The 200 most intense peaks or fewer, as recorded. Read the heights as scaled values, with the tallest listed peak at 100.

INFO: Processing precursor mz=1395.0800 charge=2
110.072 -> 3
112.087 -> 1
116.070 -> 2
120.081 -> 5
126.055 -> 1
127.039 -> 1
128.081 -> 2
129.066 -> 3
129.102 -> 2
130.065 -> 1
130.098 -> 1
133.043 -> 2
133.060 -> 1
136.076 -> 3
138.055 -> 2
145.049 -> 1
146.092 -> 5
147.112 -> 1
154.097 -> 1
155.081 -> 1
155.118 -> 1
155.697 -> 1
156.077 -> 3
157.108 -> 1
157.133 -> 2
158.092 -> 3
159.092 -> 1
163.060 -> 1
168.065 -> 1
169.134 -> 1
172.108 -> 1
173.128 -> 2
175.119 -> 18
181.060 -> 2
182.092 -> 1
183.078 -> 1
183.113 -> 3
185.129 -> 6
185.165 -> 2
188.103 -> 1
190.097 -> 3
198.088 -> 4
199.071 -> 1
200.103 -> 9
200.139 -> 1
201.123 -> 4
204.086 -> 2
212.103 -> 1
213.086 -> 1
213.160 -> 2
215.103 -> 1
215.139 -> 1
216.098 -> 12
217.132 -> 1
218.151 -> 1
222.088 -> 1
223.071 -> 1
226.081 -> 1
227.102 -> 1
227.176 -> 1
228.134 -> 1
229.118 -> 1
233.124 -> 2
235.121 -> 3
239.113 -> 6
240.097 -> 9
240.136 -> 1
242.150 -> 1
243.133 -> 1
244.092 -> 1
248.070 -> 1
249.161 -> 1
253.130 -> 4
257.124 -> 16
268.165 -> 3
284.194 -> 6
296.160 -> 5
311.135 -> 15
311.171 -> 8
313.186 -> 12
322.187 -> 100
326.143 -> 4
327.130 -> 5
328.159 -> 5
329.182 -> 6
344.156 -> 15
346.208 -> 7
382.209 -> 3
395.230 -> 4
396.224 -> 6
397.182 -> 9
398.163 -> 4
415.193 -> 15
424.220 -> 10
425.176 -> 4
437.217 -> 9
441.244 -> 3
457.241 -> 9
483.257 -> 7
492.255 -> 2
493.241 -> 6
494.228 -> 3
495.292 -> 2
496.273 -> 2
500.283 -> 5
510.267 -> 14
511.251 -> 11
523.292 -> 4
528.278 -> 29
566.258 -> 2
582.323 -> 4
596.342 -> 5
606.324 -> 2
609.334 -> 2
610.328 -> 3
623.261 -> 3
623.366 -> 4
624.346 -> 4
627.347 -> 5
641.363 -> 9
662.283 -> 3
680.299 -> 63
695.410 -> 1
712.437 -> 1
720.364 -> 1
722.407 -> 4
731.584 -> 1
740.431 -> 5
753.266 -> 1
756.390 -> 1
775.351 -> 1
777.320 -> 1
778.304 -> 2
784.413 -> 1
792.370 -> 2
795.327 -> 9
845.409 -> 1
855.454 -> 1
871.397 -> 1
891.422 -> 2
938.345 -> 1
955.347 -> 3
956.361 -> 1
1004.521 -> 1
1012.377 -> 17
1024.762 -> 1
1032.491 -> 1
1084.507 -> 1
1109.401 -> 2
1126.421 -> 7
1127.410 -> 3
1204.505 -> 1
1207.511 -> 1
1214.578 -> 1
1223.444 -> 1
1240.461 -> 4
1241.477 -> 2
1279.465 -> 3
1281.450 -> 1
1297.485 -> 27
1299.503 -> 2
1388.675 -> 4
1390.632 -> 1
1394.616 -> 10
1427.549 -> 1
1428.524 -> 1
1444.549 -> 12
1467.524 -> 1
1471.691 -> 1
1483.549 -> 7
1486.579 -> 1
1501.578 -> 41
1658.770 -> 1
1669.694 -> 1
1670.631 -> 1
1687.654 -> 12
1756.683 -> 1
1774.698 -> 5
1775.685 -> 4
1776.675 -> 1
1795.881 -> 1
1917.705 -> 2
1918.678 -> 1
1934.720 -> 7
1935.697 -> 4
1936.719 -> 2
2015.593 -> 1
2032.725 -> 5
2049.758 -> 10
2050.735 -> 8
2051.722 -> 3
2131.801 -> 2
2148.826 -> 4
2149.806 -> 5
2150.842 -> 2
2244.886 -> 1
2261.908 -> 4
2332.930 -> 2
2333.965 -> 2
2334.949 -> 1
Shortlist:
* LSQQALVDC[+57.0215]SWGFGNNGC[+57.0215]DGGEDFR	fairly confident
Elemental formula: C116H169N35O42S2 | Calculated mass: 2788.1606 Da | Mass error: -5.4 ppm | Matched intensity: 66% | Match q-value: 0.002 | Measured neutral mass: 2788.145 Da | Order not fixed by the main ion series: L1-S2, G17-C18
Peak assignments: 322.19 is y2 | 680.30 is y6 | 1501.58 is y14 | 528.28 is b5 | 1297.49 is y12 | 175.12 is y1 | 1012.38 is y9 | 257.12 is int. QQ | 415.19 is int. SQQA | 344.16 is int. SQQ | 510.27 is b5-H2O | 1444.55 is y13 | 216.10 is int. SQ | 313.19 is int. QAL | 1687.65 is y15 | 511.25 is b5-NH3 | 2049.76 is y18 | 457.24 is b4 | 795.33 is y7 | 641.36 is b6 | 437.22 is y3 | 200.10 is int. QA | 311.17 is b3-H2O | 1126.42 is y10 | 1934.72 is y17 | 329.18 is b3 | 185.13 is int. AL | 328.16 is int. QQA | 500.28 is a5 | 1774.70 is y16 | 120.08 is imm F | 2032.73 is y18-NH3 | 740.43 is b7 | 1240.46 is y11 | 2148.83 is y19 | 201.12 is b2 | 198.09 is int. SQ-H2O | 2261.91 is y20 | 183.11 is b2-H2O | 441.24 is int. QQAL | 1279.47 is y12-H2O | 158.09 is y1-NH3 | 662.28 is y6-H2O | 185.17 is int. LV-CO | 566.26 is y4 | 157.13 is int. AL-CO | 213.16 is int. LV | 2332.93 is y21 | 1109.40 is y10-NH3 | 173.13 is a2 | 1917.71 is y17-NH3 | 133.04 is imm C(cam) | 778.30 is y7-NH3 | 2131.80 is y19-NH3 | 159.09 is imm W | 172.11 is int. QA-CO | 1756.68 is y16-H2O | 1223.44 is y11-NH3 | 777.32 is y7-H2O | 112.09 is imm R-NH3 | 157.11 is y1-H2O | 248.07 is int. C[+57.0215]S | 1670.63 is y15-NH3 | 226.08 is int. GGE-H2O | 712.44 is a7 | 855.45 is b8 | 2244.89 is y20-NH3 | 1084.51 is b10-H2O | 244.09 is int. GGE | 215.10 is int. VD | 188.10 is int. SQ-CO

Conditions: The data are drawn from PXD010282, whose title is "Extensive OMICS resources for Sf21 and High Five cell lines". Species in the dataset: Spodoptera frugiperda and Trichoplusia ni. Recorded for this sample: strain: Sf21; material: cells; extract: tryptic peptides, high pH reversed-phase prefractionated; method: MaxQuant Andromeda peak list, HCD FTMS. Digestion enzyme: trypsin. Fragment peaks have been charge-reduced to 1+ wherever their charge could be determined.